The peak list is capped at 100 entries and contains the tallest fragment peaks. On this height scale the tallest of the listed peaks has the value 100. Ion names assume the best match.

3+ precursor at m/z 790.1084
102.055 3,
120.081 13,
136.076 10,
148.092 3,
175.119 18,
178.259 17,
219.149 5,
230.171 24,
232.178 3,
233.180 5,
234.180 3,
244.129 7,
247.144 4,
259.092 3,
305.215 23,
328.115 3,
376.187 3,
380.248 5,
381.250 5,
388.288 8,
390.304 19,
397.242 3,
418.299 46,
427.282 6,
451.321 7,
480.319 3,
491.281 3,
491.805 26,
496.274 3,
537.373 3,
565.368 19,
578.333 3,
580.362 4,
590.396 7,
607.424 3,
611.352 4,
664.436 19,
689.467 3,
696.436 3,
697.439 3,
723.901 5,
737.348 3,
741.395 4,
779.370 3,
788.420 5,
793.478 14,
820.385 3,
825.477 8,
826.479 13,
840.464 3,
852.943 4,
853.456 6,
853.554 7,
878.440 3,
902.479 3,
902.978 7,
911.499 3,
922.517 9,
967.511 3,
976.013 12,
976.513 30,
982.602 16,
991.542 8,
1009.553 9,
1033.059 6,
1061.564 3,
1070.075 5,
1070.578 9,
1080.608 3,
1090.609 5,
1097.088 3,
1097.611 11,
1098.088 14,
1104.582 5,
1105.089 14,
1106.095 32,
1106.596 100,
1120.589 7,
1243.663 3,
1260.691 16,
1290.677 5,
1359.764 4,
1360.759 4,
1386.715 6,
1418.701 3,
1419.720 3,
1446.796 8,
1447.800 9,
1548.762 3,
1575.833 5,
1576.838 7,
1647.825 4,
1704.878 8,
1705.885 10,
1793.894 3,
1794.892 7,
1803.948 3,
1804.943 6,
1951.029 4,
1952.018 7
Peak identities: 175.119 = y1; 607.424 = y2; 853.554 = y4; 427.282 = y4²⁺; 982.602 = y5; 491.805 = y5²⁺; 1260.691 = y7; 1359.764 = y8; 1446.796 = y9; 723.901 = y9²⁺; 1575.833 = y10; 788.420 = y10²⁺; 1704.878 = y11; 852.943 = y11²⁺; 1803.948 = y12; 902.479 = y12²⁺; 1951.029 = y13; 976.013 = y13²⁺; 418.299 = b1; 565.368 = b2; 664.436 = b3; 793.478 = b4; 922.517 = b5; 1009.553 = b6; 1386.715 = b9; 590.396 = y2-NH3; 689.467 = y3-NH3; 1080.608 = y6-NH3; 1243.663 = y7-NH3; 991.542 = b6-H2O; 1090.609 = b7-H2O; 390.304 = a1; 537.373 = a2; 219.149 = int. FV-CO; 247.144 = int. FV; 259.092 = int. EE; 376.187 = int. FVE; 102.055 = immonium E; 120.081 = immonium F; 136.076 = immonium Y; 305.215 = intact tag; 1360.759 = y8 isotope; 1447.800 = y9 isotope; 1576.838 = y10 isotope; 1705.885 = y11 isotope; 1804.943 = y12 isotope; 1952.018 = y13 isotope
First choice: (tmtpro)-IFVEESVYDEFVK(tmtpro)R (confident)
Precursor mass error: +2.6 ppm
Intensity explained: 49%
Bond coverage: 11 of 13
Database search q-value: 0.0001
Measured neutral mass: 2367.303 Da

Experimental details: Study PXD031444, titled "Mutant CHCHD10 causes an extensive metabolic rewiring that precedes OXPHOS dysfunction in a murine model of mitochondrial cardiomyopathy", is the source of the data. Derived from Mus musculus. Sample details: material: heart. Protease used: trypsin. Mass spectrometer Orbitrap Fusion Lumos, fragmentation HCD.